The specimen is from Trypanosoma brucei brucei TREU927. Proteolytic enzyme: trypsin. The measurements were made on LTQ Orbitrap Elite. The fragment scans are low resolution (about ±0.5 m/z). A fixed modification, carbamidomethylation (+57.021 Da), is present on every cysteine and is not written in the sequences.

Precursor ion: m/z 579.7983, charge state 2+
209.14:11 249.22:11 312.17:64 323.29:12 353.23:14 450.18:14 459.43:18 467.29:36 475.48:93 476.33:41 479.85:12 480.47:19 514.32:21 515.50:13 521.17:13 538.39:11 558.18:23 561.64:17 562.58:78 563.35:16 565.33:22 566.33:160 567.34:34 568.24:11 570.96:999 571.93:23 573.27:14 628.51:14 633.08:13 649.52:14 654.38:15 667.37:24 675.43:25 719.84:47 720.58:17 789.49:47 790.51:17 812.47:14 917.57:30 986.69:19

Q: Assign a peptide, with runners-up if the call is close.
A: QLQNVTYGVH (confident)

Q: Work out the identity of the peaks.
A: {"y3": 312.17, "y4": 475.48, "y6": 675.43, "y7": 789.49, "y8": 917.57, "b4-NH3": 467.29, "b5-H2O": 565.33, "b5-NH3": 566.33, "b6-NH3": 667.37, "prec-H2O++": 570.96, "b5-NH3 M+1": 567.34, "y7 M+1": 790.51}

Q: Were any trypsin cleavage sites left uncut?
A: There are none.